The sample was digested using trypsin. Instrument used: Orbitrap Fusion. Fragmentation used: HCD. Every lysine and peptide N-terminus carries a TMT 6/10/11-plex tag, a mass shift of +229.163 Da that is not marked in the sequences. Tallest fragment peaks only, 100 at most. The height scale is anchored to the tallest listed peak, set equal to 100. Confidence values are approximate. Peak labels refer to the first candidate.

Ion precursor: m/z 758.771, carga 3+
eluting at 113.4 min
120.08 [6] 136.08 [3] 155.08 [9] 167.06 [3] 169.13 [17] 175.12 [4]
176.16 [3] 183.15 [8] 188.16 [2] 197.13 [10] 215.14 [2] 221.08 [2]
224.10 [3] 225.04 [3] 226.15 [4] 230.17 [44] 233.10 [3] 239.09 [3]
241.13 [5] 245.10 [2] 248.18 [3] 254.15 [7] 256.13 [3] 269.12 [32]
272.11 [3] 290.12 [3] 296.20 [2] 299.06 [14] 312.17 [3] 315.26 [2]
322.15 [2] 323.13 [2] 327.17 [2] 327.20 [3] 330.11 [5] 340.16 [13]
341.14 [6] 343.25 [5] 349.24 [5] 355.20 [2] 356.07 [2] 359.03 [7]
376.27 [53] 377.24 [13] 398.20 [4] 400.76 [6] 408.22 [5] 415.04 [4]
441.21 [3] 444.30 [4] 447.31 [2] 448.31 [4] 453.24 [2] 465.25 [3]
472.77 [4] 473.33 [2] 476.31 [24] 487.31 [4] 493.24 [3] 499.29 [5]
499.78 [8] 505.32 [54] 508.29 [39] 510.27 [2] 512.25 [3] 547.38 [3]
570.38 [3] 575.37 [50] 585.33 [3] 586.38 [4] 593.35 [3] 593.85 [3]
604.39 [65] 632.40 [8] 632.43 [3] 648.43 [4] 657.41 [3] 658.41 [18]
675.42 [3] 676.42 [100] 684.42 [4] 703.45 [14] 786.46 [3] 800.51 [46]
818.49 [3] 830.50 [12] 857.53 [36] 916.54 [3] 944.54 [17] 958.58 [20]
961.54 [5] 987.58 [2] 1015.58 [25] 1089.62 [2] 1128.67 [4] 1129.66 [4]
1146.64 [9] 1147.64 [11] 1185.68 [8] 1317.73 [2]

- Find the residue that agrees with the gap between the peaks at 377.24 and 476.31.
  They sit 99.07 apart, and that matches valine (V) (residue mass 99.07).

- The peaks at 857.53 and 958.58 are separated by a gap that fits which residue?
  gap=101.05; residue=threonine (T); residue mass=101.05

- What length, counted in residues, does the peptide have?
  18 residues long.

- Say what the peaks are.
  {"376.27": "y1", "505.32": "y2", "604.39": "y3", "703.45": "y4", "800.51": "y5", "400.76": "y5^2", "857.53": "y6", "958.58": "y7", "1089.62": "y8", "1146.64": "y9", "377.24": "b1", "476.31": "b2", "575.37": "b3", "676.42": "b4", "830.50": "b6", "944.54": "b7", "1015.58": "b8", "1128.67": "b9", "1185.68": "b10", "487.31": "y2-H2O", "586.38": "y3-H2O", "658.41": "b4-H2O", "349.24": "a1", "448.31": "a2", "547.38": "a3", "648.43": "a4", "916.54": "a7", "987.58": "a8", "155.08": "internal-PG", "169.13": "internal-PV-CO", "197.13": "internal-PV", "233.10": "internal-MT", "254.15": "internal-GPV", "256.13": "internal-TPG", "269.12": "internal-PGN", "272.11": "internal-GMT-H2O", "290.12": "internal-GMT", "296.20": "internal-PVV", "340.16": "internal-PGNA", "355.20": "internal-VTPG", "453.24": "internal-PGNAL", "510.27": "internal-PGNALG", "120.08": "immonium F", "230.17": "intact tag", "1129.66": "b9 M+1", "1147.64": "y9 M+1"}

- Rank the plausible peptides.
  FVVTPGNALGMTGPVVEK
Confidence: very strong